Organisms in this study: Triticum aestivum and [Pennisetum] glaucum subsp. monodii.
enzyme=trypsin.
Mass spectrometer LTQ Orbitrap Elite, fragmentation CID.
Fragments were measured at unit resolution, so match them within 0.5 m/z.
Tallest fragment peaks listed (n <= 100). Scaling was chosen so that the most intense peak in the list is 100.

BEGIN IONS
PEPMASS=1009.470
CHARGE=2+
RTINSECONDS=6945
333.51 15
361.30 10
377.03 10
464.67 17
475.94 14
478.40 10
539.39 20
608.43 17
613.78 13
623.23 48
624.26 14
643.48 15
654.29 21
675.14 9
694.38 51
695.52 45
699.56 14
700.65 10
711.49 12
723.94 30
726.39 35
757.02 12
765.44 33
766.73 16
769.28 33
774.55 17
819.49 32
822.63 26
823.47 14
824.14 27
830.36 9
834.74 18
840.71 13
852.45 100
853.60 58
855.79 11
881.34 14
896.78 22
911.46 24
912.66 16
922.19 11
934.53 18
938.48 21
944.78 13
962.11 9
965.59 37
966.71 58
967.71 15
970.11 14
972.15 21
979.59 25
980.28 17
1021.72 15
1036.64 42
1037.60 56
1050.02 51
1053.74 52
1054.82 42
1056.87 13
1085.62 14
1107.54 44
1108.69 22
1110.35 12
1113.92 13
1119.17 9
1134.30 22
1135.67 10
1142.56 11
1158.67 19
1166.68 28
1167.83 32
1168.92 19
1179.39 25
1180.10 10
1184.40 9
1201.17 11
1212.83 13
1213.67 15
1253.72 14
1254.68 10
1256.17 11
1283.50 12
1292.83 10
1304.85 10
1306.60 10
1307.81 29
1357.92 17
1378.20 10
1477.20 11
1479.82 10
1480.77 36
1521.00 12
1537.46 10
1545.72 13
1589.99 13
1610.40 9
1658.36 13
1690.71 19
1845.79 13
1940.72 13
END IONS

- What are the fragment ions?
    361.30 y2
  623.23 y4
  694.38 y5
  765.44 y6
  852.45 y7
  965.59 y8
  1036.64 y9
  1107.54 y10
  1479.82 y14
  539.39 b6
  654.29 b7
  911.46 b10
  1053.74 b12
  1166.68 b13
  1253.72 b14
  624.26 y4+i
  853.60 y7+i
  1054.82 b12+i
  1108.69 y10+i
  1254.68 b14+i

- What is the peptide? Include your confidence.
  {"[+42.0106]-AADPAADSVAAAISAAM[+15.9949]DWR": "99%"}

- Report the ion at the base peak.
  m/z 852.45, ion y7, the last 7 residues (SAAMDWR), charge 1+.